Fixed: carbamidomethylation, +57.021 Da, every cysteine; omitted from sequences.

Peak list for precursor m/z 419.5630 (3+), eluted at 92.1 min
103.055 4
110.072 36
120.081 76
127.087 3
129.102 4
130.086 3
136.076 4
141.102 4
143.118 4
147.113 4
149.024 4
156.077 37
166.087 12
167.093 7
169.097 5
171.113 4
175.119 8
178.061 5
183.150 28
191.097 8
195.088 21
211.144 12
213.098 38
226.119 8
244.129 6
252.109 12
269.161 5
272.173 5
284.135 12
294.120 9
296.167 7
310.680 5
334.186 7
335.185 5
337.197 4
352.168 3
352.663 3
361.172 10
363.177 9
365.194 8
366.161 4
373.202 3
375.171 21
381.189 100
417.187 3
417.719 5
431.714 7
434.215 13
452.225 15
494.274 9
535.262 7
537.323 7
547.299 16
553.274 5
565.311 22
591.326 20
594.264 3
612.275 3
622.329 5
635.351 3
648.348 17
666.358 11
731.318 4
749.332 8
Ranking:
1. GHGLSITPLPAGH (0.99)
Theoretical neutral mass: 1255.6673 Da
Mass error: -0.1 ppm
Intensity explained: 64%
Backbone bonds with an ion: 11 of 12
Cleavage: one end was not made by the enzyme
Stretches of unproven order: G1-H2
Assigned peaks:
110.07: imm. H
141.10: int PA-CO
143.12: int GL-CO
156.08: y1
167.09: a2
169.10: int PA
171.11: int GL
183.15: int PL-CO
191.10: y4^2
195.09: b2
211.14: int PL
213.10: y2
226.12: int PAG
252.11: b3
284.14: y3
296.17: y6^2
337.20: a4
363.18: y4-H2O
365.19: b4
373.20: b8-H2O^2
381.19: y4
434.22: b5-H2O
452.23: b5
494.27: y5
547.30: b6-H2O
565.31: b6
591.33: y6
648.35: b7-H2O
666.36: b7

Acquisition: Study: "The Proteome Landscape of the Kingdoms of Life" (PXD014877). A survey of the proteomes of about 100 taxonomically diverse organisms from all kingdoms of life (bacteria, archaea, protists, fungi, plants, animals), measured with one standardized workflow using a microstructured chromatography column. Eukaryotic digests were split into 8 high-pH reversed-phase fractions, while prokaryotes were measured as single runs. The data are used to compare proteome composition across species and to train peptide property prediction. The sample: organism: Gallus gallus; fraction: high-pH fraction 7. Digested with trypsin. Instrument: Q Exactive; fragmentation: HCD.